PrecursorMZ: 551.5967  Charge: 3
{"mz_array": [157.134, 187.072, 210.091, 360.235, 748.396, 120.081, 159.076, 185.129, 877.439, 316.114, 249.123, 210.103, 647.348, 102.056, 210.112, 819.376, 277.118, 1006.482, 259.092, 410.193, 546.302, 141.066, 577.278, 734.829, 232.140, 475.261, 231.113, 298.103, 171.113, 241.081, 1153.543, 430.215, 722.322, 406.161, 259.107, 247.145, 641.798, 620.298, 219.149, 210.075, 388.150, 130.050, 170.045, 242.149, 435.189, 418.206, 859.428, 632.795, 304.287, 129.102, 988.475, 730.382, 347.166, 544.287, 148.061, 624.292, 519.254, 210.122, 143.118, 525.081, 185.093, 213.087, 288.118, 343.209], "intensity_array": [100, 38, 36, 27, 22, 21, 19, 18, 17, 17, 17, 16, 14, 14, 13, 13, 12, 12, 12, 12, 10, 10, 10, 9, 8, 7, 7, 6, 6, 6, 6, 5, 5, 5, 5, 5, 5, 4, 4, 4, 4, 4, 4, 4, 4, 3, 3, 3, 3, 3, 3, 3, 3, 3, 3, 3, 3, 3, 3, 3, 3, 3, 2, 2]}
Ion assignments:
360.235,y3
475.261,y4
546.302,y5
647.348,y6
748.396,y7
877.439,y8
1006.482,y9
1153.543,y10
577.278,y10++
641.798,y11++
734.829,y13++
185.129,b2
242.149,b3
129.102,y1-H2O
343.209,y3-NH3
730.382,y7-H2O
859.428,y8-H2O
430.215,y8-H2O++
988.475,y9-H2O
632.795,y11-H2O++
157.134,a2
143.118,internal LG-CO
159.076,internal GE-CO
171.113,internal LG
187.072,internal GE
241.081,internal EE-H2O
249.123,internal EF-CO
259.092,internal EE
259.107,internal EF-H2O
277.118,internal EF
288.118,internal TAD
298.103,internal GEE-H2O
316.114,internal GEE
388.150,internal EEF-H2O
406.161,internal EEF
102.056,immonium E
120.081,immonium F
Best match: ALGEEFEETTADGRK [0.99]
Modified residues: none
Precursor error: -0.4 ppm
Matched intensity: 72%
Bond coverage: 11 of 14
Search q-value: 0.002
Neutral mass: 1651.768 Da
Termini: one end was not made by the enzyme

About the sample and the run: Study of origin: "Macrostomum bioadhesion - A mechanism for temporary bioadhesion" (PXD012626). Biological source: Macrostomum lignano. Conditions of this sample: strain: DV1. Digestion was done with trypsin. Fragmentation was carried out by HCD, with Q Exactive as the instrument.